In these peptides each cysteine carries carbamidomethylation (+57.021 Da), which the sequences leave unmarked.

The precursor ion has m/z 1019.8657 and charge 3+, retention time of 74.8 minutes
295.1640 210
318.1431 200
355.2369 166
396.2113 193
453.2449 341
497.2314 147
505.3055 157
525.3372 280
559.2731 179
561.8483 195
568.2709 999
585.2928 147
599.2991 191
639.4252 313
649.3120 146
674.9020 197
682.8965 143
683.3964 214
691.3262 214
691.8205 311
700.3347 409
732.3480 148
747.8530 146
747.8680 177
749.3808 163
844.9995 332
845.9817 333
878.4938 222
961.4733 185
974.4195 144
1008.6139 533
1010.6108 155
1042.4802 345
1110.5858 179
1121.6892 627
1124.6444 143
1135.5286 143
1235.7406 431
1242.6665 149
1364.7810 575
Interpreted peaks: y(2) +IY at 295.16 | y(3) +T at 396.21 | y(4) +Y at 559.27 | b(3) +QIL at 355.24 | b(5) +LG at 525.34 | b(9) at 1008.61 | b(10) +L at 1121.69 | b(11) +N at 1235.74 | b(12) +E at 1364.78 | b(8)-NH3 at 878.49 | int(PNIQ) at 453.24 | int(PAQAE) at 497.23 | int(PNIQD) at 568.27
Assignment: QILLGIQELLNEPNIQDPAQAEAYTIY
Reliability: 90%
Other contenders: nothing close
Modifications: none; Chemical formula: C138H217N33O45; Theoretical neutral mass: 3056.5706 Da; Precursor mass error: +1.5 ppm; Cleavages seen: 9 of 26; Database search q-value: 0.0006; Organism: Homo sapiens; Precursor neutral mass: 3056.575 Da; Peptide ends: one end was not made by the enzyme; Residues whose order the peaks leave open: Q1-L3, L4-G5, I6-L9, P13-A23, I26-Y27

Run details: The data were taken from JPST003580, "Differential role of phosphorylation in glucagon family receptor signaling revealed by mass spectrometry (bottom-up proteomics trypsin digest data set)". The specimen is from Homo sapiens. The sample: strain: FreeStyle 293-F; material: cells; treatment: biotinylated GCGR antagonist; dose: 1 µM; time: 10 min. Digestion enzyme: trypsin.